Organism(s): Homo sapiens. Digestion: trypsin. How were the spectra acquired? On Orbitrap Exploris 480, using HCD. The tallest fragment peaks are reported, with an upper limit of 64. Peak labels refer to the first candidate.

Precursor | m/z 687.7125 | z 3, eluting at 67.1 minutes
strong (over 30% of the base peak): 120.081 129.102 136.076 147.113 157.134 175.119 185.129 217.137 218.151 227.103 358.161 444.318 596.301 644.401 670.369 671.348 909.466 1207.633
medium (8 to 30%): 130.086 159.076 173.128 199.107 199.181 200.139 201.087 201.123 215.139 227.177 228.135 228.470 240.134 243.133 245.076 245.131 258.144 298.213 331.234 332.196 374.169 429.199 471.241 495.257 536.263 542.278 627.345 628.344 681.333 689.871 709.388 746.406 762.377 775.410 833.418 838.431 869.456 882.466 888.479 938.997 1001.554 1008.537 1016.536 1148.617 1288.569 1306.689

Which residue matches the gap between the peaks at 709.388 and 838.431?
The spacing comes out at 129.043. That corresponds to glutamate (E), residue mass 129.043.

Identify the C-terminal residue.
That is lysine (K).

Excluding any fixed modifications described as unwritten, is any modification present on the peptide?
No modifications to list.

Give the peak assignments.
| m/z | ion |
|---|---|
| 147.113 | y1 |
| 332.196 | y3 |
| 495.257 | y4 |
| 596.301 | y5 |
| 709.388 | y6 |
| 838.431 | y7 |
| 909.466 | y8 |
| 1008.537 | y9 |
| 1207.633 | y11 |
| 882.466 | y16^2 |
| 938.997 | y17^2 |
| 185.129 | b2 |
| 298.213 | b3 |
| 129.102 | y1-18 |
| 130.086 | y1-17 |
| 258.144 | y2-17 |
| 157.134 | a2 |
| 136.076 | Imm-Y |

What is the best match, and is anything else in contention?
ALIEAEKVAQVAEITYGQK
Assignment confidence: 0.99
Other contenders: none close
Probable second peptide in the scan: YERDVVAQQESILALEKFPTPASR (4+, m/z 687.62): y1 175.119, y6 628.344, b6 762.377, y7 775.410, b7 833.418